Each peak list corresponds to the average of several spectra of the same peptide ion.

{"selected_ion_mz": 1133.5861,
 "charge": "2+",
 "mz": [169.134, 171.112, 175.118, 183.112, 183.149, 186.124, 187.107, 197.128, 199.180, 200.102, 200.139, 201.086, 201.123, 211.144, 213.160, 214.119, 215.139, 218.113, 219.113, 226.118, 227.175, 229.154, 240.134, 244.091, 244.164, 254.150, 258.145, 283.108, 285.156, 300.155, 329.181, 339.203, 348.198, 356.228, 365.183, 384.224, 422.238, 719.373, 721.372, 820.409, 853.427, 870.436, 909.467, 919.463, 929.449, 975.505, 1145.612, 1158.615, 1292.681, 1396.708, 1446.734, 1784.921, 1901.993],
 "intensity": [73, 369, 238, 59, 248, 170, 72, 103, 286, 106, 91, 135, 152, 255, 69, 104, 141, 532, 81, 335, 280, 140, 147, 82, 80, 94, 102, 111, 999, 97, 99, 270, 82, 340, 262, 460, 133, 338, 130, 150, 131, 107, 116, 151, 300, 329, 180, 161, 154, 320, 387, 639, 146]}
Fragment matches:
y2: 218.113
y3: 365.183
y13: 1396.708
b2: 171.112
b3: 285.156
b4: 384.224
b8: 870.436
b12: 1292.681
b18: 1901.993
y2-H2O: 200.102
y2-NH3: 201.086
b8-NH3: 853.427
b17-H2O: 1784.921
a4: 356.228
y2 M+1: 219.113
Peptide candidates:
#1 GLNVMQNLLTAHPDVQAVFAQ	high
Modifications: none
Calculated mass: 2265.1576 Da
Matched intensity: 43%
Protein match: Ribose import binding protein RbsB (rbsB, P02925)
Location: 194-214
Taxon: Escherichia coli
Order not fixed by the main ion series: G1-L2, M5-L8, L9-H12, P13-V18, A20-Q21

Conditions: The specimen is from Escherichia coli. Fragmentation method: HCD.